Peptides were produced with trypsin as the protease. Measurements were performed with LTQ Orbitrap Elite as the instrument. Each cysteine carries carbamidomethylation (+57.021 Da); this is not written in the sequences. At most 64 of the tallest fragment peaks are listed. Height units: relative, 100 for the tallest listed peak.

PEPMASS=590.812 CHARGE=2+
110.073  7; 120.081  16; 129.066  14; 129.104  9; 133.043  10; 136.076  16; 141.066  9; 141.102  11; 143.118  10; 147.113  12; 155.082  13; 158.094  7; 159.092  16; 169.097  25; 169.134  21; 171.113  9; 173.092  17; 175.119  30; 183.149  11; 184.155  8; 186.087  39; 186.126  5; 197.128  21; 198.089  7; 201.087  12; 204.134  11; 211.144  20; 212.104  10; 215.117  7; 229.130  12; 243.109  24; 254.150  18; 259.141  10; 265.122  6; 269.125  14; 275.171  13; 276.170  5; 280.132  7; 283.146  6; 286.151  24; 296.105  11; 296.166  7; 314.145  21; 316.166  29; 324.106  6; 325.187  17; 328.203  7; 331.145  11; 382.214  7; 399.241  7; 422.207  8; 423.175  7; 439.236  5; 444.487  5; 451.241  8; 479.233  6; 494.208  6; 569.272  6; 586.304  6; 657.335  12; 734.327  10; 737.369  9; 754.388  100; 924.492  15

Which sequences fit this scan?
1) AGGAGIPAFYTR [very strong]

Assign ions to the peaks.
* 754.388 = y6
* 186.087 = b3
* 175.119 = y1
* 316.166 = int(PAF)
* 286.151 = a5
* 243.109 = int(GGAG)
* 314.145 = b5
* 120.081 = immonium F
* 136.076 = immonium Y
* 924.492 = y8
* 129.066 = b2
* 657.335 = y5
* 259.141 = y2-NH3
* 737.369 = y6-NH3
* 422.207 = y3-NH3
* 158.094 = a3
* 586.304 = y4
* 569.272 = y4-NH3
* 479.233 = int(PAFY)
* 276.170 = y2